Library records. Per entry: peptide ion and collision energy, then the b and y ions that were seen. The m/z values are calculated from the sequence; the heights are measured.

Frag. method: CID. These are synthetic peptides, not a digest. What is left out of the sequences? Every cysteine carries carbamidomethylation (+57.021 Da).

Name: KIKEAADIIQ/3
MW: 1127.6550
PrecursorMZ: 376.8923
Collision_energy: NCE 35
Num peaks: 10
147.076 24 y1
242.186 3 b2
260.160 2 y2
435.258 43 b8²⁺
491.800 100 b9²⁺
500.787 3 y9²⁺
570.361 1 b5
641.398 2 b6
756.425 1 b7
869.509 4 b8

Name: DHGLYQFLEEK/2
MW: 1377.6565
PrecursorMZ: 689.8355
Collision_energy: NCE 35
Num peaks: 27
253.093 7 b2
276.155 16 y2
293.635 6 b5²⁺
310.115 13 b3
357.664 8 b6²⁺
397.208 1 y6²⁺
405.198 27 y3
423.199 16 b4
431.198 2 b7²⁺
478.740 1 y7²⁺
487.740 2 b8²⁺
518.282 14 y4
535.282 2 y8²⁺
552.261 2 b9²⁺
586.262 15 b5
616.783 7 b10²⁺
632.322 64 y10²⁺
665.350 26 y5
714.321 9 b6
793.409 29 y6
861.389 11 b7
956.472 100 y7
974.473 16 b8
1069.556 26 y8
1103.516 19 b9
1126.578 100 y9
1232.558 12 b10

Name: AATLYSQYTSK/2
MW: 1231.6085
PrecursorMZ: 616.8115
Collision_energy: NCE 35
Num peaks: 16
234.145 9 y2
244.129 11 b3
335.193 14 y3
357.213 14 b4
498.256 17 y4
520.277 31 b5
545.774 57 y9²⁺
626.314 11 y5
713.346 71 y6
735.367 9 b7
876.410 100 y7
898.430 11 b8
989.494 20 y8
999.478 14 b9
1086.510 6 b10
1090.542 9 y9

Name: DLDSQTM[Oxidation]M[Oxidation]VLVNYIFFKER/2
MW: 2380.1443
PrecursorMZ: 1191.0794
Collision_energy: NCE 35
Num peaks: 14
432.257 8 y3
579.325 23 y4
726.393 54 y5
839.477 23 y6
1002.541 23 y7
1019.510 100 y16²⁺
1053.423 15 b9
1116.584 92 y8
1133.566 38 y18²⁺
1166.507 15 b10
1215.652 54 y9
1328.736 54 y10
1427.805 15 y11
1574.840 15 y12

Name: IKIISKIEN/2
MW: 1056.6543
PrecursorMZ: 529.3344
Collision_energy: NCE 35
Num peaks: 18
242.186 22 b2
252.145 2 y4²⁺
295.661 2 y5²⁺
342.244 2 b6²⁺
355.270 17 b3
375.187 2 y3
398.786 2 b7²⁺
463.308 14 b8²⁺
468.354 8 b4
472.792 33 y8²⁺
503.282 8 y4
555.386 5 b5
590.314 23 y5
683.481 4 b6
703.398 45 y6
796.565 6 b7
816.483 100 y7
925.608 6 b8

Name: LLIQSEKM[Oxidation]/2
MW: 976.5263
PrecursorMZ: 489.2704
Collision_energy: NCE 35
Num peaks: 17
166.053 14 y1
227.175 61 b2
294.148 9 y2
319.644 1 y5²⁺
340.259 18 b3
376.186 59 y6²⁺
406.747 3 b7²⁺
423.191 11 y3
432.728 7 y7²⁺
468.318 17 b4
510.223 53 y4
555.350 4 b5
638.281 56 y5
684.393 10 b6
751.365 100 y6
812.488 21 b7
864.450 8 y7

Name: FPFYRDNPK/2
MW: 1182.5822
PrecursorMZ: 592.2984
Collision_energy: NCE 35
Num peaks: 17
244.166 10 y2
245.128 7 b2
358.208 12 y3
392.197 2 b3
470.238 12 y7²⁺
470.719 9 b7²⁺
473.235 3 y4
518.764 100 y8²⁺
555.260 1 b4
629.337 4 y5
711.361 2 b5
792.400 15 y6
826.388 27 b6
939.468 24 y7
940.431 38 b7
1036.521 3 y8
1037.484 2 b8

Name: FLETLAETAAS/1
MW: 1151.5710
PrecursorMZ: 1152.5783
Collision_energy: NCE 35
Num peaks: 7
604.334 2 b5
675.371 7 b6
763.383 1 y8
804.414 9 b7
905.461 15 b8
976.499 58 b9
1047.536 100 b10

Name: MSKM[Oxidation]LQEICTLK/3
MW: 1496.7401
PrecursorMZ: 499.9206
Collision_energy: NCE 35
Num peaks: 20
219.080 2 b2
304.151 1 b5²⁺
317.683 1 y5²⁺
361.245 2 y3
368.180 4 b6²⁺
432.701 4 b7²⁺
489.243 3 b8²⁺
494.210 6 b4
521.275 8 y4
569.259 1 b9²⁺
576.294 1 y9²⁺
607.294 2 b5
619.783 1 b10²⁺
634.359 8 y5
640.341 14 y10²⁺
676.325 6 b11²⁺
683.857 100 y11²⁺
735.353 1 b6
763.402 13 y6
864.395 1 b7